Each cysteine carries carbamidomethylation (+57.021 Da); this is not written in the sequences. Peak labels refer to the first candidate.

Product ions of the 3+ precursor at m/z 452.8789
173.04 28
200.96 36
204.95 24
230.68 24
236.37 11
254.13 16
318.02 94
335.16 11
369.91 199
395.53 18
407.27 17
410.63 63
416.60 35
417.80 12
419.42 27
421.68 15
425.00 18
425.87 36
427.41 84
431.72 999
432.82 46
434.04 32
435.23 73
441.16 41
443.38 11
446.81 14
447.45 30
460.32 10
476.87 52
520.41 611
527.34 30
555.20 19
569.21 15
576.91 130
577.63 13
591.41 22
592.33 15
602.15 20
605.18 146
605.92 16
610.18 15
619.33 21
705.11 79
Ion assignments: 230.68 -> y(3)^2+, 369.91 -> y(5)^2+, 427.41 -> y(6)^2+, 476.87 -> y(7)^2+, 520.41 -> y(8)^2+, 576.91 -> y(9)^2+, 605.18 -> y(10)^2+, 204.95 -> b(2), 318.02 -> b(3), 619.33 -> b(6), 527.34 -> b(9)^2+
Potential peptides:
- M[+15.9949]GISVDYDRER (confidence 99%)
Theoretical neutral mass: 1355.6140 Da | Mass error: +0.7 ppm | Explained intensity: 44% | Cleavages seen: 8 of 10 | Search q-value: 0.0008 | Protein: Valine--tRNA ligase (valS, A0A2T5IR62) | Location: 137-147 | Protein's organism: Trichococcus patagoniensis

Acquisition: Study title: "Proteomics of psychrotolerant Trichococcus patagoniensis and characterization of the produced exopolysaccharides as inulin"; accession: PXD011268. This one is from Trichococcus patagoniensis. Protein digestion was performed with trypsin. Instrument used: LTQ Orbitrap. Fragmentation used: CID. Fragment m/z values are accurate only to about 0.5.